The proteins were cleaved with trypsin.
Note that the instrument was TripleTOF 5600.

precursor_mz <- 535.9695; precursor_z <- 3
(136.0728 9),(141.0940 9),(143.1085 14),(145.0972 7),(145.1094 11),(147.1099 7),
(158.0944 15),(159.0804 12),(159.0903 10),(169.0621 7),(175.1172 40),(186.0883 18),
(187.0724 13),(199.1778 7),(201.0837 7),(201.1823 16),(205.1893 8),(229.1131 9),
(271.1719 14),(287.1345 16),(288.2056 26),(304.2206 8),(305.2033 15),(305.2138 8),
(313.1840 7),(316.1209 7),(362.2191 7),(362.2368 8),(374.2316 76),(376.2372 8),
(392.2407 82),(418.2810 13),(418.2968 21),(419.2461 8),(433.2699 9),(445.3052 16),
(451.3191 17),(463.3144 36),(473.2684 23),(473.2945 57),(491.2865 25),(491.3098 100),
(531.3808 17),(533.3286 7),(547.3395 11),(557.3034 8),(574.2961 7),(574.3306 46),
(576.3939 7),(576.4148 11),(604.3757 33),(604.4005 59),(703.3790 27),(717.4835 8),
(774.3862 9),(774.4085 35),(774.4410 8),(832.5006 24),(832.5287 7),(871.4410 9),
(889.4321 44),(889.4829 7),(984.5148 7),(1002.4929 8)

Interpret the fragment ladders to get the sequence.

Neutral mass 1604.887 Da (precursor m/z 535.9695, 3+).

y ladder from the C-terminus, baseline water + proton = 19.018:
y1 175.1172: +156.0994 = R
y2 288.2056: +113.0884 = L/I
y 574.3306: +286.1250 = unidentified residues
y 703.3790: +129.0484 = E
y 774.4085: +71.0295 = A
y 889.4321: +115.0236 = D
The whole peptide (MH+) lies 716.46 above the last y ion, matching unidentified residues

The b ladder begins at 1.007 (a proton) and is read from the N-terminus:
b1 392.2407: +391.2334 = S with the terminal +304.21
b2 491.3098: +99.0691 = V
b3 604.4005: +113.0907 = L/I
b4 717.4835: +113.0830 = L/I
b5 832.5006: +115.0171 = D

That gives [iTRAQ8plex]-SVLLDAE<286.1250>LR; these steps do not settle the rest. L stands for leucine or isoleucine, which have the same mass.

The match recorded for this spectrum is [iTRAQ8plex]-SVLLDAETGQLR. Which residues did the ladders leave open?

The gap of 286.1250 is TGQ, calculated 286.128.
Whole peptide: calculated 1604.904 Da, measured 1604.887.

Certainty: confident, 99%
Interpreted peaks: 158.0944 [y1-NH3+]; 175.1172 [y1+]; 186.0883 [internal GQ]; 187.0724 [internal DA]; 271.1719 [y2-NH3+]; 287.1345 [internal TGQ]; 288.2056 [y2+]; 305.2138 [cleaved tag]; 392.2407 [b1+]; 463.3144 [a2+]; 473.2945 [b2-H2O+]; 491.3098 [b2+]; 557.3034 [y5-NH3+]; 574.3306 [y5+]; 576.3939 [a3+]; 604.4005 [b3+]; 703.3790 [y6+]; 717.4835 [b4+]; 774.4085 [y7+]; 832.5006 [b5+]; 871.4410 [y8-H2O+]; 889.4321 [y8+]; 984.5148 [y9-H2O+]